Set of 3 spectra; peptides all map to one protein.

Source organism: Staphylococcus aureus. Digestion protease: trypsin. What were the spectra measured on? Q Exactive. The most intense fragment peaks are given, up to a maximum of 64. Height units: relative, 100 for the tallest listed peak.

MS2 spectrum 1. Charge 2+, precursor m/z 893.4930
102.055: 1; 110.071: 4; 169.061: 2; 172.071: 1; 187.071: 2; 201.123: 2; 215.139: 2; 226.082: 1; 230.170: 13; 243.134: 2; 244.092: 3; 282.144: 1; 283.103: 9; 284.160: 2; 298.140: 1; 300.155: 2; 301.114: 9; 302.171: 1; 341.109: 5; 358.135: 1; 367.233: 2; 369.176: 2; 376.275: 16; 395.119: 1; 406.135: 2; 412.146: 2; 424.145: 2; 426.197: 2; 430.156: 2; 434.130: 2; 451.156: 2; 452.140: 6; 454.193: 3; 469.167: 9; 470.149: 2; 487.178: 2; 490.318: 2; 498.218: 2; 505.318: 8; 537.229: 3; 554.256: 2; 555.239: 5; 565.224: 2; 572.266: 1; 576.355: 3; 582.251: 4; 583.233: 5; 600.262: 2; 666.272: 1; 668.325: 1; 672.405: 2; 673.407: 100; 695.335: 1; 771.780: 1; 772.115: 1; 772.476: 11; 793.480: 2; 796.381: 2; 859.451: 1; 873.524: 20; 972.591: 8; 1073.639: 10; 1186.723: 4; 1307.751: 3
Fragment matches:
m/z 376.275: y1
m/z 505.318: y2
m/z 576.355: y3
m/z 673.407: y4
m/z 772.476: y5
m/z 873.524: y6
m/z 972.591: y7
m/z 1073.639: y8
m/z 1186.723: y9
m/z 187.071: b2
m/z 301.114: b3
m/z 430.156: b4
m/z 487.178: b5
m/z 600.262: b6
m/z 169.061: b2-H2O
m/z 283.103: b3-H2O
m/z 412.146: b4-H2O
m/z 469.167: b5-H2O
m/z 470.149: b5-NH3
m/z 582.251: b6-H2O
m/z 583.233: b6-NH3
m/z 695.335: b7-H2O
m/z 796.381: b8-H2O
m/z 102.055: a1
m/z 572.266: a6
m/z 172.071: internal-GN
m/z 201.123: internal-TV
m/z 215.139: internal-LT
m/z 226.082: internal-NE-H2O
m/z 244.092: internal-NE
m/z 282.144: internal-EGL-H2O
m/z 284.160: internal-TVT-H2O
m/z 298.140: internal-PAE
m/z 300.155: internal-EGL
m/z 302.171: internal-TVT
m/z 358.135: internal-GNEG
m/z 230.170: whole tag
Best match: EGNEGLLTVTVPAEK[+229.1629]
Assignment confidence: 99%

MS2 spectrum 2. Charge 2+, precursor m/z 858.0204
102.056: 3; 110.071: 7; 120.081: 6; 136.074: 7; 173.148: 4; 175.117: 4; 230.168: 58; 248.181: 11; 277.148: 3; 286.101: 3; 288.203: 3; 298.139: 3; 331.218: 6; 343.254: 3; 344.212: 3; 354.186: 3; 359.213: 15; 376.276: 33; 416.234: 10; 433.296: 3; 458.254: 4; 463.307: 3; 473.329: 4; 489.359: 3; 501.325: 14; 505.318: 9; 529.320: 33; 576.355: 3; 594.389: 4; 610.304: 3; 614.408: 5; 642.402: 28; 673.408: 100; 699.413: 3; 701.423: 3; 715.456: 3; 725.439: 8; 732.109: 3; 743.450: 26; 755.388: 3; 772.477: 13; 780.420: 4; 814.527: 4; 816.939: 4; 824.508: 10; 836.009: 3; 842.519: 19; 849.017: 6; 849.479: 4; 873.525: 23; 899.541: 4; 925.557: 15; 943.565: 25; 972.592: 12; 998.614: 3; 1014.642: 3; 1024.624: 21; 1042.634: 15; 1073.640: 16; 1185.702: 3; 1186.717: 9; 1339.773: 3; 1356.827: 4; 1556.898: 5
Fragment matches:
m/z 376.276: y1
m/z 505.318: y2
m/z 576.355: y3
m/z 673.408: y4
m/z 772.477: y5
m/z 873.525: y6
m/z 972.592: y7
m/z 1073.640: y8
m/z 1186.717: y9
m/z 1356.827: y11
m/z 359.213: b1
m/z 416.234: b2
m/z 529.320: b3
m/z 642.402: b4
m/z 743.450: b5
m/z 842.519: b6
m/z 943.565: b7
m/z 1042.634: b8
m/z 1339.773: b11
m/z 725.439: b5-H2O
m/z 824.508: b6-H2O
m/z 925.557: b7-H2O
m/z 1024.624: b8-H2O
m/z 331.218: a1
m/z 501.325: a3
m/z 614.408: a4
m/z 715.456: a5
m/z 814.527: a6
m/z 1014.642: a8
m/z 849.017: precursor-H2O²⁺
m/z 298.139: internal-PAE
m/z 102.056: immonium E
m/z 230.168: whole tag
Best match: [+229.1629]-EGLLTVTVPAEK[+229.1629]
Assignment confidence: 99%

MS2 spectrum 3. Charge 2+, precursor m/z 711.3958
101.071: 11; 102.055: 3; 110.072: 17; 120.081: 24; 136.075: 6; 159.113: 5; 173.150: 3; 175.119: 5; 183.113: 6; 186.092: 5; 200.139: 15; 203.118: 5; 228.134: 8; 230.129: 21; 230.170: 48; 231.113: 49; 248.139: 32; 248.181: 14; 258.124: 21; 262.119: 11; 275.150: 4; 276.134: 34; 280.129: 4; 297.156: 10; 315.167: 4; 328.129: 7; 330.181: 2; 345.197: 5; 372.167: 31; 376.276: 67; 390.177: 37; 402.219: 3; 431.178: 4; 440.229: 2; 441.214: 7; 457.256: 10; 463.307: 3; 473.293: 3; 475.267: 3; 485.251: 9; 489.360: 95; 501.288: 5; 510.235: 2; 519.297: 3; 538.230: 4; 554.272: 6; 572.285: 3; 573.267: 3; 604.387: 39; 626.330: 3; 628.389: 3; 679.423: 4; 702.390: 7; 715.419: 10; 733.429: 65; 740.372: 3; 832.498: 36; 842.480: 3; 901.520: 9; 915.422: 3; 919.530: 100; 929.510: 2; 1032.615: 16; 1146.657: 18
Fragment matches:
m/z 376.276: y1
m/z 489.360: y2
m/z 604.387: y3
m/z 733.429: y4
m/z 832.498: y5
m/z 919.530: y6
m/z 1032.615: y7
m/z 1146.657: y8
m/z 276.134: b2
m/z 390.177: b3
m/z 715.419: y4-H2O
m/z 901.520: y6-H2O
m/z 258.124: b2-H2O
m/z 372.167: b3-H2O
m/z 485.251: b4-H2O
m/z 572.285: b5-H2O
m/z 573.267: b5-NH3
m/z 915.422: b8-H2O
m/z 101.071: a1
m/z 248.139: a2
m/z 702.390: precursor-H2O²⁺
m/z 200.139: internal-NI-CO
m/z 228.134: internal-NI
m/z 262.119: internal-FN
m/z 297.156: internal-NIS-H2O
m/z 315.167: internal-NIS
m/z 431.178: internal-SVED
m/z 102.055: immonium E
m/z 120.081: immonium F
m/z 230.170: whole tag
Best match: QFNISVEDIK[+229.1629]
Assignment confidence: 99%

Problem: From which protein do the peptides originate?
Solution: Trigger factor (tig, P66934).

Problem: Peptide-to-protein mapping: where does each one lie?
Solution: EGNEGLLTVTVPAEK (9-23), EGLLTVTVPAEK (12-23), QFNISVEDIK (389-398).

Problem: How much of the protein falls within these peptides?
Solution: Covered: 25 of 433 residues = 6%.